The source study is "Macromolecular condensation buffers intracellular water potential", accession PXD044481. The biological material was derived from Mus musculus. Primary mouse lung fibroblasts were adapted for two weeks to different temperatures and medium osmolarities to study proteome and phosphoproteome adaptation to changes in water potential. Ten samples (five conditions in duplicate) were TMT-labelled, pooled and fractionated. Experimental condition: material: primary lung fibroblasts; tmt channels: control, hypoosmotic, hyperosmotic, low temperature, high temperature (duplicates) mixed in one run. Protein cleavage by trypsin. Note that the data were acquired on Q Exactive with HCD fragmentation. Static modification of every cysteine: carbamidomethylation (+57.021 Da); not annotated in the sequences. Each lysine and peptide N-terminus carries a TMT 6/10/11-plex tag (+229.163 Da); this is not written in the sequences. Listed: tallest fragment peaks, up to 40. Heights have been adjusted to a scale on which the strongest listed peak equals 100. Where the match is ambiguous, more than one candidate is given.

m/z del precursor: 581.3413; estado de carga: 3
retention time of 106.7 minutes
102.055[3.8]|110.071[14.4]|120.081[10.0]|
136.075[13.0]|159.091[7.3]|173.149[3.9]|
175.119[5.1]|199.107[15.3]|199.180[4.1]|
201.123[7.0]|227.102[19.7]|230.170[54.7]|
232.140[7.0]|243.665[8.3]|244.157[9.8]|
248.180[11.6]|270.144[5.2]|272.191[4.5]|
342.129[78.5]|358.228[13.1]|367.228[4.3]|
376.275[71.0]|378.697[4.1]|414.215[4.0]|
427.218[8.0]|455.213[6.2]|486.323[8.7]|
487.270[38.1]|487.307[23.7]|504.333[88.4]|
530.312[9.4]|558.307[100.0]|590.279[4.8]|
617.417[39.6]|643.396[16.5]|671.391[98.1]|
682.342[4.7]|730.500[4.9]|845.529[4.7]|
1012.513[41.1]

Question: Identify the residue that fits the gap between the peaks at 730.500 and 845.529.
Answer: The difference is 115.029, which corresponds to aspartate (D), residue mass 115.027.

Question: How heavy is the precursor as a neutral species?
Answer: By the relation M = (m/z − 1.00728) × 3, M is 1741.002 Da.

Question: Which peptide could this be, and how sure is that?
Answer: QEAIPEDIIQK - near certain, 99%

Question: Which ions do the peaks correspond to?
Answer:
  102.055 E immonium
  199.107 int PE-CO
  227.102 int PE
  230.170 whole tag
  244.157 y2-NH3 2+
  342.129 int PED
  358.228 b1
  376.275 y1
  455.213 int IPED
  486.323 y2-H2O
  487.270 b2
  487.307 y2-NH3
  504.333 y2
  530.312 a3
  558.307 b3
  617.417 y3
  643.396 a4
  671.391 b4
  730.500 y4
  845.529 y5
  1012.513 b7

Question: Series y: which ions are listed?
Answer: y1, y2, y3, y4 and y5.

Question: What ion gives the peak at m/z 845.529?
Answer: m/z 845.529 is labelled y5, which refers to the last 5 residues (DIIQK), charge 1+.